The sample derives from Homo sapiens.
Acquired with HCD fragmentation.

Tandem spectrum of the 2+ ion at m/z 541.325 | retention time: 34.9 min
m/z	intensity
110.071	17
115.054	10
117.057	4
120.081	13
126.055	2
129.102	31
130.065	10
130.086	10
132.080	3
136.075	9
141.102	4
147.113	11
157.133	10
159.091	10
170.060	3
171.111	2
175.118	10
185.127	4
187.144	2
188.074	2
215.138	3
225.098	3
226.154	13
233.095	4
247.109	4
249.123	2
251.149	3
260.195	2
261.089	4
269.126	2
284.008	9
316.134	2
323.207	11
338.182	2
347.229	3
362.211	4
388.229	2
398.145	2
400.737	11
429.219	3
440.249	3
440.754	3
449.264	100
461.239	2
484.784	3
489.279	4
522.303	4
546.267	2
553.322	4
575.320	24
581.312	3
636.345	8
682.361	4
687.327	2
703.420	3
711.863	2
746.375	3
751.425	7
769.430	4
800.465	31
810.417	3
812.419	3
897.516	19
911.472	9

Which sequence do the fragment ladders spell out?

For precursor m/z 541.325 and charge 2+: neutral mass 1080.635 Da.

Reading the y ions from the C-terminus, with water plus a proton (19.018) as the start:
y1 147.113: +128.095 = K
y2 260.195: +113.082 = L/I
y3 347.229: +87.034 = S
y5 575.320: +228.091 = tentatively M + P, or N + N, order unknown
y6 703.420: +128.100 = K
y7 800.465: +97.045 = P
y8 897.516: +97.051 = P
How far from the last y ion to MH+? 184.13 = tentatively A + L/I, order unknown

That gives {184.13}PPK{228.091}SLK; these steps do not settle the rest. Each L may be isoleucine.

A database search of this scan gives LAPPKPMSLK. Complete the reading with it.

184.13 = LA (calculated 184.121)
228.091 = PM (calculated 228.093)
Peptide mass: 1080.637 Da (calculated).

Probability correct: 0.99
Fragment annotation:
ion	m/z
y1	147.11
y2	260.20
y3	347.23
y5	575.32
y6	703.42
y7	800.47
y7++	400.74
y8	897.52
y8++	449.26
y9++	484.78
b2	185.13
y1-H2O	129.10
y1-NH3	130.09
y4-NH3	461.24
y8-NH3++	440.75
a2	157.13
internal PK	226.15
internal PMS	316.13
internal PPK	323.21
internal PMSL	429.22